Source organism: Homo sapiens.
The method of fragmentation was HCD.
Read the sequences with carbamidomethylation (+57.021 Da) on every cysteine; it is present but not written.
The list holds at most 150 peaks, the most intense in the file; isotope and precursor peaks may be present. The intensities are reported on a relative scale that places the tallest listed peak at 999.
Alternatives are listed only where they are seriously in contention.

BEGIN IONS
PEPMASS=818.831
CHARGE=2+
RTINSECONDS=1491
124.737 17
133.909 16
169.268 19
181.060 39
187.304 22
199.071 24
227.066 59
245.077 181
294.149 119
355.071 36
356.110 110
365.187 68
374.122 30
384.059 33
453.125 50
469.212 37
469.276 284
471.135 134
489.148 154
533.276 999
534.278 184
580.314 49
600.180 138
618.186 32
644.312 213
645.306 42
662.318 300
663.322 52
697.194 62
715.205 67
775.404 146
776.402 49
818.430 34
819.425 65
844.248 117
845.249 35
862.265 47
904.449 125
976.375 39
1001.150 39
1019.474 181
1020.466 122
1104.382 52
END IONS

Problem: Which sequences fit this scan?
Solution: EDEDEDEIEPAAM[Oxidation]K
Confidence: firm

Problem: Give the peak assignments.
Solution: 227.07 -> b2-H2O, 245.08 -> b2, 294.15 -> y2, 356.11 -> b3-H2O, 365.19 -> y3, 374.12 -> b3, 469.28 -> y5-CH4SO, 471.14 -> b4-H2O, 489.15 -> b4, 533.28 -> y5, 534.28 -> y5+i, 600.18 -> b5-H2O, 618.19 -> b5, 644.31 -> y6-H2O, 662.32 -> y6, 663.32 -> y6+i, 715.21 -> b6-H2O, 775.40 -> y7, 776.40 -> y7+i, 844.25 -> b7-H2O, 845.25 -> b7-H2O+i, 862.27 -> b7, 904.45 -> y8, 1019.47 -> y9, 1104.38 -> b9

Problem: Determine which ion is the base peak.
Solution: Identity of m/z 533.276: y5 - the last 5 residues (PAAMK), charge 1+.